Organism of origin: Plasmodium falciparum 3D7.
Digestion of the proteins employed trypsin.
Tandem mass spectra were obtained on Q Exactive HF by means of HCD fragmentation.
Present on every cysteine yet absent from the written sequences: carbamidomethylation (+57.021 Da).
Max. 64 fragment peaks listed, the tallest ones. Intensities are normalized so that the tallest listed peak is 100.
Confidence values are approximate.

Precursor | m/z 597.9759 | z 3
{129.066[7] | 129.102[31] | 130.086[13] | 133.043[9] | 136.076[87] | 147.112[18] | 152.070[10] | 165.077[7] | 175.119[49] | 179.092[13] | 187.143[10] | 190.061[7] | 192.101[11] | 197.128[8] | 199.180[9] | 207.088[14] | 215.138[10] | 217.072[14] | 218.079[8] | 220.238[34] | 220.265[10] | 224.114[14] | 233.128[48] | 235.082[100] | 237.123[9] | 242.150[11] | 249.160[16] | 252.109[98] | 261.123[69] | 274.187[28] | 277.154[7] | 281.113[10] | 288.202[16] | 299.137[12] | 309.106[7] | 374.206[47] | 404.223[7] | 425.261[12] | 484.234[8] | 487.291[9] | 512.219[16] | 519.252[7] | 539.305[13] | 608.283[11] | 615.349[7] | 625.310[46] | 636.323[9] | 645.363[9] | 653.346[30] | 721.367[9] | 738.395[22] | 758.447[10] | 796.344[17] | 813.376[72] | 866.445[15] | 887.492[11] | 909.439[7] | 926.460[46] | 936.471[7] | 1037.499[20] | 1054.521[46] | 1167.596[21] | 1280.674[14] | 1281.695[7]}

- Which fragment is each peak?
  133.04 C(cam) immonium; 136.08 Y immonium; 175.12 y1; 224.11 a2; 233.13 int(PY-CO); 235.08 b2-NH3; 242.15 int(IQ); 249.16 int(YL-CO); 252.11 b2; 261.12 int(PY); 277.15 int(YL); 288.20 y2; 374.21 int(PYL); 425.26 y3; 487.29 int(PYLI); 512.22 b4; 519.25 y8-NH3++; 539.31 y4; 608.28 b5-NH3; 615.35 int(PYLIQ); 625.31 b5; 636.32 y5-NH3; 653.35 y5; 721.37 b6-NH3; 738.40 b6; 796.34 y6-NH3; 813.38 y6; 866.45 b7; 909.44 y7-NH3; 926.46 y7; 1037.50 y8-NH3; 1054.52 y8; 1167.60 y9; 1280.67 y10

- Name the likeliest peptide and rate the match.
  NHPYLIQICNNHIR
Match confidence: high

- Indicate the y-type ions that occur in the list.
  y1, y2, y3, y4, y5, y6, y7, y8, y9 and y10.

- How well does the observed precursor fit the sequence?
  Against the calculated m/z of 597.9739, the error is +3.4 ppm.

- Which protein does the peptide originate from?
  CPSF (Cleavage and polyadenylation specific factor), subunit A, putative (PF3D7_0317700, O77380), residues 1329 to 1342.